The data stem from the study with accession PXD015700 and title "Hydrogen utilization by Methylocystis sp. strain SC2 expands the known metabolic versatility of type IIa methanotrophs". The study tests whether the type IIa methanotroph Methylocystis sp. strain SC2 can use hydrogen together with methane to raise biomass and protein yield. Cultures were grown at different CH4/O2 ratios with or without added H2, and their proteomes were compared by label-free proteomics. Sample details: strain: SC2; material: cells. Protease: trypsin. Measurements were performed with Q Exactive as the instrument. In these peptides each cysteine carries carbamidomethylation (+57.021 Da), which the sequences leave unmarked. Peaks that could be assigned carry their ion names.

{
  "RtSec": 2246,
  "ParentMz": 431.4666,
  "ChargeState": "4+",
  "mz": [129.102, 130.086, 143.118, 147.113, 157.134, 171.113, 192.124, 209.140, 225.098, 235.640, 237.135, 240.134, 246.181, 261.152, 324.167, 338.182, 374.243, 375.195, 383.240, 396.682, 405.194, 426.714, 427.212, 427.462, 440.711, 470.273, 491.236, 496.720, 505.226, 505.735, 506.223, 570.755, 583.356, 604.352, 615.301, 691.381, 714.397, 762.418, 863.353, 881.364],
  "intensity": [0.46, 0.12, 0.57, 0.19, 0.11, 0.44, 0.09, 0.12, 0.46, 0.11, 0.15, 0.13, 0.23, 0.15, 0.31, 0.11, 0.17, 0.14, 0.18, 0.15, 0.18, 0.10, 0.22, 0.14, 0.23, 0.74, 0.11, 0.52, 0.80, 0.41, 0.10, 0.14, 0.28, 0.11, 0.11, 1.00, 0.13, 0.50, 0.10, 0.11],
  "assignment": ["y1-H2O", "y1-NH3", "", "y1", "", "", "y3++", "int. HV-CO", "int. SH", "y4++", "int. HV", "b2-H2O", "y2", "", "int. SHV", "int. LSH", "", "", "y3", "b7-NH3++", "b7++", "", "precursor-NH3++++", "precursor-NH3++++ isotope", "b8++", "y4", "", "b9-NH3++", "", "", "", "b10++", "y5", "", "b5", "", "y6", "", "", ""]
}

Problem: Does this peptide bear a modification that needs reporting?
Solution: None to report.

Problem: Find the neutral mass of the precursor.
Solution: Result 1721.837 Da; calc: (m/z − 1.00728) × 4.

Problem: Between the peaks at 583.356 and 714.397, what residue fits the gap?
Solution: Taking the difference yields 131.041, in agreement with methionine (M), residue mass 131.040.

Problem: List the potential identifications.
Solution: KEELDHGAEMLSHVK, probability 99%
Likely interfering peptide: VASVMLGGK, 2+, precursor 431.25. Ions: b2 171.113, y4 374.243, y6 604.352, y7 691.381, y8 762.418